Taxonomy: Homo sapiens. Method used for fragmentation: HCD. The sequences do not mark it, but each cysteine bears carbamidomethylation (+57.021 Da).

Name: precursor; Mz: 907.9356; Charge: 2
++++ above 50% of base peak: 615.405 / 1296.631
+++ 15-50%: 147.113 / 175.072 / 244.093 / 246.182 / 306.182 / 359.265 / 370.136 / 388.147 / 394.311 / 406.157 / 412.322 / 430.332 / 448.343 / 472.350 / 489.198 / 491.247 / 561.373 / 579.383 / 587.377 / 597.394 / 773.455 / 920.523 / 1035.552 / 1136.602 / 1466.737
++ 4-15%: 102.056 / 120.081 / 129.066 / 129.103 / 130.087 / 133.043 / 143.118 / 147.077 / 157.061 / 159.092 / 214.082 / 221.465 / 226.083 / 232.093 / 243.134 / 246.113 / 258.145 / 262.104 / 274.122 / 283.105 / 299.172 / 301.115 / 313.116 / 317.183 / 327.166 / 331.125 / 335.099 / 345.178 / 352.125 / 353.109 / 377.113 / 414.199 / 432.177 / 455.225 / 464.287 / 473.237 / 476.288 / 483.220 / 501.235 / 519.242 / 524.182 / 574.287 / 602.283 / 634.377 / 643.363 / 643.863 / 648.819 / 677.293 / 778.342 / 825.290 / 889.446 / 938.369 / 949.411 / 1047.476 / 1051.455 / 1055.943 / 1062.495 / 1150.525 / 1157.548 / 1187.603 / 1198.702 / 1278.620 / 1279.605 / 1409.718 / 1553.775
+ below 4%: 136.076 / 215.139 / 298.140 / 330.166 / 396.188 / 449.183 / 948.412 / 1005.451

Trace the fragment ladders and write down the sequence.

The 2+ precursor at m/z 907.9356 corresponds to a neutral mass of 1813.857 Da.

y-ion series, C-terminus onward, starting at 19.018 (water plus a proton):
y1 147.113: +128.095 = K
y2 246.182: +99.069 = V
y3 359.265: +113.083 = L/I
y4 472.350: +113.085 = L/I
y5 587.377: +115.027 = D
y6 773.455: +186.078 = W
y7 920.523: +147.068 = F
y8 1035.552: +115.029 = D
y9 1136.602: +101.050 = T
y10 1296.631: +160.029 = C(+57.02)
y11 1409.718: +113.087 = L/I
y12 1466.737: +57.019 = G
y13 1553.775: +87.038 = S
Delta (MH+ - last y): 261.09 = tentatively C(+57.02) + T, or M(+15.99) + N, order unknown

b ladder, read from the N-terminal end, beginning with a proton (1.007):
b2 175.072: +174.065 = maybe S + S
b3 262.104: +87.032 = S
b5 406.157: +144.053 = tentatively G + S, order unknown
b6 519.242: +113.085 = L/I

Combined: [174.065 Da]SSGLCTDFWDLLVK. These steps give only the mass of each gap. L stands for leucine or isoleucine, which have the same mass.

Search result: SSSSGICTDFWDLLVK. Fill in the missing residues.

174.065 Da is SS, whose residues add up to 174.064.
Calculated mass 1813.856 Da; observed 1813.857 Da.

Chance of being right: 0.99
Interpreted peaks: y(1) (147.113), y(2) (246.182), y(3) (359.265), y(4) (472.350), y(5) (587.377), y(6) (773.455), y(7) (920.523), y(8) (1035.552), y(9) (1136.602), y(10) (1296.631), y(10)^2 (648.819), y(11) (1409.718), y(12) (1466.737), y(13) (1553.775), b(2) (175.072), b(3) (262.104), b(5) (406.157), b(6) (519.242), y(1)-H2O (129.103), y(1)-NH3 (130.087), y(10)-H2O (1278.620), y(10)-NH3 (1279.605), b(2)-H2O (157.061), b(3)-H2O (244.093), b(4)-H2O (331.125), b(5)-H2O (388.147), b(6)-H2O (501.235), a(2) (147.077), a(6) (491.247), internal SSG-H2O (214.082), internal SSG (232.093), internal SGI (258.145), internal IC (274.122), internal SSGI (345.178), internal CTD (377.113), internal DFW (449.183), internal CTDF (524.182), immonium F (120.081), immonium C(cam) (133.043), immonium W (159.092)